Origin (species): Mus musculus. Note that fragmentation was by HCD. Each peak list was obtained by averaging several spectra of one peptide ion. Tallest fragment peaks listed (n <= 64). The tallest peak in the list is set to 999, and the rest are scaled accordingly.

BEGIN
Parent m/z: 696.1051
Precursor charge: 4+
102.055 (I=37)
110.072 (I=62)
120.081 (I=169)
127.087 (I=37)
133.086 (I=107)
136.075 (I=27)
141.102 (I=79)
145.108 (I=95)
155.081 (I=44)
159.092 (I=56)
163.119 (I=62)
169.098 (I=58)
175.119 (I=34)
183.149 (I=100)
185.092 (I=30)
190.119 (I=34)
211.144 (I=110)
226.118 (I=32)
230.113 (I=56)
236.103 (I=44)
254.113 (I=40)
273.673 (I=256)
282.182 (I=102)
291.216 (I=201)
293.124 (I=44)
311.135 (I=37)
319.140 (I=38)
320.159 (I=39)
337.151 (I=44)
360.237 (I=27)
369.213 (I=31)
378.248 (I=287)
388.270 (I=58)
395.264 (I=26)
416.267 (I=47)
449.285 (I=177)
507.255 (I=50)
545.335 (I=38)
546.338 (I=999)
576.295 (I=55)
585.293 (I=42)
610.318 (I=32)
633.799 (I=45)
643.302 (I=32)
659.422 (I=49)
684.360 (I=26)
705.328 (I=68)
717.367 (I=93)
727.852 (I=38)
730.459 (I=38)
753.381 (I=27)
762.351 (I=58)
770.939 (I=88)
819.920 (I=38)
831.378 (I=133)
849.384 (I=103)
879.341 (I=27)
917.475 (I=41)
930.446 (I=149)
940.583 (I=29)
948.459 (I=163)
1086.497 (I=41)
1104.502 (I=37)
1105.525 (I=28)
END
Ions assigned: 291.216 y1 +K[iTRAQ4plex], 378.248 y2 +S, 449.285 y3 +A, 546.338 y4 +P, 273.673 y4²⁺, 659.422 y5 +I, 730.459 y6 +A, 917.475 y17²⁺, 416.267 b3 +[iTRAQ4plex]-LSA, 576.295 b4 +C[Carbamidomethyl], 849.384 b7 +EGS, 948.459 b8 +V, 360.237 y2-H2O, 831.378 b7-H2O, 930.446 b8-H2O, 388.270 a3, 127.087 int GP-CO, 141.102 int PA-CO, 155.081 int GP, 169.098 int PA, 183.149 int PL-CO, 185.092 int SP, 211.144 int PL, 282.182 int PLA, 369.213 int PTLG, 395.264 int PLAI, 102.055 Imm-E, 145.108 cleaved tag
Leading candidate: [iTRAQ4plex]-LSAC[Carbamidomethyl]EGSVSSPTLGPSS[Phospho]PLAIPASK[iTRAQ4plex]
Confidence: 50%
Next best: [iTRAQ4plex]-LSAC[Carbamidomethyl]EGSVSS[Phospho]PTLGPSSPLAIPASK[iTRAQ4plex], probability 30%; [iTRAQ4plex]-LSAC[Carbamidomethyl]EGSVSSPTLGPS[Phospho]SPLAIPASK[iTRAQ4plex], probability 10%
The peaks do not settle the modification site.
Source protein: TBC1 domain family member 2B (Tbc1d2b, Q3U0J8); Residues: 459-483; Taxon: Mus musculus